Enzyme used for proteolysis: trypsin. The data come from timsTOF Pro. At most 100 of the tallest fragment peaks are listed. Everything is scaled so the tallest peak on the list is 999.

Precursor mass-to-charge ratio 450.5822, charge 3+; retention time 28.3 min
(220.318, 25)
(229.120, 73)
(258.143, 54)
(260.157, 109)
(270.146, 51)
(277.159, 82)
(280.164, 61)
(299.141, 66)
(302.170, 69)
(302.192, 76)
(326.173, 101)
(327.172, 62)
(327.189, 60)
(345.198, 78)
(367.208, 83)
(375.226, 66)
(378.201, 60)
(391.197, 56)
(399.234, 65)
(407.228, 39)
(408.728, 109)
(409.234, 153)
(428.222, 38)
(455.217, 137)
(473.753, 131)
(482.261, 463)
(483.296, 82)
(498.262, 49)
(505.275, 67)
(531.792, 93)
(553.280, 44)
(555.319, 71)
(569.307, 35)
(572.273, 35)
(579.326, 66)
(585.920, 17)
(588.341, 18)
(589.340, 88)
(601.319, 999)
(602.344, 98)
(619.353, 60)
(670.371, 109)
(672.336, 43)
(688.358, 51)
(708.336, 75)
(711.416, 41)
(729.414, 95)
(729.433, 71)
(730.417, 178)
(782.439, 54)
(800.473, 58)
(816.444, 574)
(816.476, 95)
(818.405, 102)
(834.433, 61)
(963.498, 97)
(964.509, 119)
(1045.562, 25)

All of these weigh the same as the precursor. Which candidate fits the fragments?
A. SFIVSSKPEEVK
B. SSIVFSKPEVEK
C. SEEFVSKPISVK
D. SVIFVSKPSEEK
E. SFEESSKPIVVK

Chosen: B (SSIVFSKPEVEK). Matched b and y ions per candidate: 5 for A, 9 for B, 0 for C, 0 for D and 0 for E.

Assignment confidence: almost certain, 99%
Identified fragments:
229.12 → internal EV
258.14 → y2-H2O
260.16 → a3
270.15 → b3-H2O
326.17 → internal PEV
375.23 → y3
408.73 → y7 2+
455.22 → internal PEVE
473.75 → y8-NH3 2+
482.26 → y8 2+
531.79 → y9 2+
579.33 → y10-H2O 2+
588.34 → y10 2+
601.32 → y5
711.42 → y6-H2O
729.41 → y6
816.44 → y7
963.50 → y8
1045.56 → y9-NH3